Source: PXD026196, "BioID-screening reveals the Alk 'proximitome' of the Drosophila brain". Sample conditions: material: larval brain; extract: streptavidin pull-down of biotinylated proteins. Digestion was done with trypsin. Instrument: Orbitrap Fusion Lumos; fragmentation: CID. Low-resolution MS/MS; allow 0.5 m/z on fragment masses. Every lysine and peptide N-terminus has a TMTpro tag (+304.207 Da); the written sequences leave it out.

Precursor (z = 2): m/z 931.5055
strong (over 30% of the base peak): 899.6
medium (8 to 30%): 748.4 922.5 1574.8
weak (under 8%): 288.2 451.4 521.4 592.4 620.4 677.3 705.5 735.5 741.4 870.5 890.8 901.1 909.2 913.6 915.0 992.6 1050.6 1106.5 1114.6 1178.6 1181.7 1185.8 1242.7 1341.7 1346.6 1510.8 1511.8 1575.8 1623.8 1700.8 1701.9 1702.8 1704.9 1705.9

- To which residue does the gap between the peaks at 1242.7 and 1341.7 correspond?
  They sit 99.0 apart, and that matches valine (V) (residue mass 99.1).

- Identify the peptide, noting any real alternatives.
  SEVGAPM(+15.99)PGTVIDIR
How sure: almost certain, 99%

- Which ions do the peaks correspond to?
  y2 (288.2), b2 (521.4), a3 (592.4), b3 (620.4), b5 (748.4), y8 (870.5), precursor-H2O²⁺ (922.5), b7 (992.6), y10 (1114.6), y12 (1242.7), y13 (1341.7), b11 (1346.6), b13 (1574.8), b13 isotope (1575.8)

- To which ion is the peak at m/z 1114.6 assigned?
  mz=1114.6; ion=y10; description=the last 10 residues (PMPGTVIDIR), charge 1+

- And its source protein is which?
  Pyruvate carboxylase (Pcb, Q0E9E2), residues 1129 to 1143; the same sequence is also encoded elsewhere (other genes: 1).